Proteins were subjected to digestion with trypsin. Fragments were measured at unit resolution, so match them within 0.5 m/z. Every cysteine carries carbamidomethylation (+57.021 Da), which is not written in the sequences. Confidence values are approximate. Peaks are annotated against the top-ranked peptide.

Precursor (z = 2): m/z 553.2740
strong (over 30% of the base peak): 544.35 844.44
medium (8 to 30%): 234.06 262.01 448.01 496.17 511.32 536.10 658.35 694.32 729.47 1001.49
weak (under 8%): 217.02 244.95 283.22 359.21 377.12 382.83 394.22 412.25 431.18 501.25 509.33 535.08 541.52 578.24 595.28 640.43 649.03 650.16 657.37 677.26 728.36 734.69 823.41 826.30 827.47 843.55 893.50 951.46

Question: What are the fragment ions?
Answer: 234.06 = a2, 262.01 = b2, 283.22 = y2, 359.21 = b3-H2O, 377.12 = b3, 394.22 = y3-H2O, 412.25 = y3, 431.18 = b4-NH3, 448.01 = b4, 496.17 = y8^2, 511.32 = y4, 544.35 = p-H2O^2, 578.24 = b5-NH3, 595.28 = b5, 640.43 = y5-H2O, 658.35 = y5, 677.26 = b6-NH3, 694.32 = b6, 729.47 = y6, 823.41 = b7, 844.44 = y7, 951.46 = b8

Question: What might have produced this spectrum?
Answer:
#1 NFDAFVEQK[+8.0142] (0.99)

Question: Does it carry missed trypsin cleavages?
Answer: No site was missed.

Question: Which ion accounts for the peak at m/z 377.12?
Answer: That peak, m/z 377.12, is b3: the first 3 residues (NFD), charge 1+.

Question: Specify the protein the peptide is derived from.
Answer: Aerobic glycerol-3-phosphate dehydrogenase (glpD, Q99UH2), residues 422 to 430.

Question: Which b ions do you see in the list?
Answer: b2, b3, b4, b5, b6, b7 and b8.